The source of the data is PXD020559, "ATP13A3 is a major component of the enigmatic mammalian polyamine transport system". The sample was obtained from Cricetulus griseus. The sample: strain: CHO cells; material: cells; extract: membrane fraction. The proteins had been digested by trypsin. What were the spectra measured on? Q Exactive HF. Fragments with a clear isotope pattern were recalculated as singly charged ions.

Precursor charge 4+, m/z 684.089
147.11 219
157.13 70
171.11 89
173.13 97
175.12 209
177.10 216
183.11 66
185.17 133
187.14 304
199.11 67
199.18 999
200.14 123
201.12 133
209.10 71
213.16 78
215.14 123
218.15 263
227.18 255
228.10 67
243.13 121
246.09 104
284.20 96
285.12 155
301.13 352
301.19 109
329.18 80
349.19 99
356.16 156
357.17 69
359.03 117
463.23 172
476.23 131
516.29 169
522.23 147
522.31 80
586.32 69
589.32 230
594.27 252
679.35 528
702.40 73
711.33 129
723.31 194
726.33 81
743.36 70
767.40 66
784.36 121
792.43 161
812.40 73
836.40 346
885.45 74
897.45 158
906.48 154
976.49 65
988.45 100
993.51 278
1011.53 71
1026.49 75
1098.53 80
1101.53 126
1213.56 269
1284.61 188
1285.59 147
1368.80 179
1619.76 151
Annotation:
147.11	y1 +K
218.15	y2 +A
476.23	y4 +EE
589.32	y5 +L
702.40	y6 +L
301.13	b2 +YH
200.14	y2-H2O
201.12	y2-NH3
329.18	y3-H2O
Proposed sequence: YHSSALGDSTSNRLDALDQLLEEAK (confidence 0.90)
Modifications: none | Chemical formula: C115H185N33O44 | Theoretical neutral mass: 2732.3253 Da | Matched intensity: 16% | Backbone bonds with an ion: 6 of 24 | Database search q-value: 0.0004 | Measured neutral mass: 2732.327 Da | Order not fixed by the main ion series: Y1-H2, S3-Q19